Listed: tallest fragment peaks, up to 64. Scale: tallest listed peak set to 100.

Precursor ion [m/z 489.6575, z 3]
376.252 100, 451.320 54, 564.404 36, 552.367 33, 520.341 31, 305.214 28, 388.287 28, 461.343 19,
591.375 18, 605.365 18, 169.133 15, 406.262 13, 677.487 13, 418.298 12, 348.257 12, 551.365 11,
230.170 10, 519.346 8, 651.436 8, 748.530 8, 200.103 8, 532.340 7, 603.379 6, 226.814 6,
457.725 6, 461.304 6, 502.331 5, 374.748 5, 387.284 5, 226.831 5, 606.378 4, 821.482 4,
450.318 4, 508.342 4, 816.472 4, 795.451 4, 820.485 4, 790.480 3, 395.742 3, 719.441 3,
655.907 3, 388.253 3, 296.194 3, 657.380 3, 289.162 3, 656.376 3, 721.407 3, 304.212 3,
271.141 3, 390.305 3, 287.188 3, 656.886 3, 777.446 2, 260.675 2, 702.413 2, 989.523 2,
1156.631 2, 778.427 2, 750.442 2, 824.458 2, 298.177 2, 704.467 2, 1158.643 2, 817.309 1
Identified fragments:
260.68	b2++
271.14	internal AQA
287.19	b3-H2O++
296.19	b3++
305.21	cleaved tag
395.74	b5++
451.32	y1+
502.33	b2-H2O+
520.34	b2+
564.40	y2+
591.38	b3+
677.49	y3+
702.41	b4-NH3+
719.44	b4+
748.53	y4+
790.48	b5+
Possible peptides:
1. SK(tmtpro)AQALLK(tmtpro) [0.99]
Modifications: a TMTpro tag on K2 and a TMTpro tag on K8; Molecular formula: C54[13C]14H121N13[15N]4O17; Mass error: +2.0 ppm; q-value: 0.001; Neutral mass: 1465.951 Da

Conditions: Cleavage enzyme: trypsin. Mass spectrometer used: Orbitrap Fusion Lumos.